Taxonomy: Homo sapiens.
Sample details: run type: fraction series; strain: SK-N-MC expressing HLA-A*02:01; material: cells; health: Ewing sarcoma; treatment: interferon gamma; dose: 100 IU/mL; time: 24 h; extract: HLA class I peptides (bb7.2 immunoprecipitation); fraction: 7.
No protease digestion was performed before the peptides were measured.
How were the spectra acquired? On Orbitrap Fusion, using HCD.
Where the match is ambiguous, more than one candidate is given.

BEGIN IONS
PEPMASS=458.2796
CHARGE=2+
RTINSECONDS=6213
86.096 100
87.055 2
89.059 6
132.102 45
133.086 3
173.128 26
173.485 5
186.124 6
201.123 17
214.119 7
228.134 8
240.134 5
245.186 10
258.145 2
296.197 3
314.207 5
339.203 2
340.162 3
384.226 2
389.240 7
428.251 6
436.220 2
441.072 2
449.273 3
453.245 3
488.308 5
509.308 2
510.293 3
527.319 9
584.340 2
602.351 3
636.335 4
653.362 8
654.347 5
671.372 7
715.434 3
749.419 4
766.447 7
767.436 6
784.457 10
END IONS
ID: SLINVGSLL
Match confidence: 0.99
Other candidates: -
Formula: C41H74N10O13 | Calculated monoisotopic mass: 914.5437 Da | Intensity explained: 90% | Backbone bonds with an ion: 7 of 8 | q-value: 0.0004 | Protein match: Cell cycle and apoptosis regulator protein 2 (CCAR2, Q8N163) | Protein positions: 808-816 | Taxon: Homo sapiens | Stretches of unproven order: S1-L2
Peak labels:
ion	m/z
imm(L/I)	86.096
y1	132.102
a2	173.128
b2	201.123
b8	784.457
y2	245.186
b5	527.319
IN internal	228.134
b7-H2O	653.362
y4	389.240
NV internal	214.119
b8-H2O	766.447
b7	671.372
b8-NH3	767.436
NV-CO internal	186.124
b4	428.251
b7-NH3	654.347
b3	314.207
y5	488.308
GSL-H2O internal	240.134
y6	602.351
b5-NH3	510.293
y7	715.434
precursor-H2O++	449.273
b3-H2O	296.197
INVG internal	384.226
b5-H2O	509.308
b6	584.340
imm(N)	87.055
GSL internal	258.145